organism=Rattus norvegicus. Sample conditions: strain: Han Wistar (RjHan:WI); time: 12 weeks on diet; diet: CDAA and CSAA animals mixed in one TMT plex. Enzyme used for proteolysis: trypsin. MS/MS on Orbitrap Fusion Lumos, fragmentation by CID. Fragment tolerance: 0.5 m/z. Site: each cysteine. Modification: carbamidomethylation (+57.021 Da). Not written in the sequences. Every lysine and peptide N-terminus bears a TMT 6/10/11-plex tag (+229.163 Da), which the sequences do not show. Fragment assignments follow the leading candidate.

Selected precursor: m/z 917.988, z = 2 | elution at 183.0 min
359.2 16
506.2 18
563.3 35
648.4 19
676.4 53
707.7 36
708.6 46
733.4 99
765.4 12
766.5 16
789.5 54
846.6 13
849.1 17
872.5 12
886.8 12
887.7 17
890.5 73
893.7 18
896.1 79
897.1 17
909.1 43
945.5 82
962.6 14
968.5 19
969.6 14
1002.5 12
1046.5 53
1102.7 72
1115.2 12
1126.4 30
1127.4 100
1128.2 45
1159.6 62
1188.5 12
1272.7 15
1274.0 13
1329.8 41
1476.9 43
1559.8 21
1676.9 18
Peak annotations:
  359.2 b1
  506.2 y4 or b2
  563.3 b3
  648.4 a4
  676.4 b4
  733.4 y6
  789.5 b5
  872.5 b6-H2O
  890.5 b6
  909.1 p-H2O^2
  945.5 y8
  1046.5 y9
  1102.7 b8
  1159.6 y10
  1272.7 y11
  1329.8 y12
  1476.9 y13
  1559.8 b12
Sequence: EFGILTPDNLTETR
Assignment confidence: near certain
Modifications: only the fixed ones
Elemental formula: C78[13C]4H132N19[15N]O27
Theoretical neutral mass: 1833.9675 Da
Explained intensity: 59%
Residues the ladder does not order: P7-D8, N9-E12, T13-R14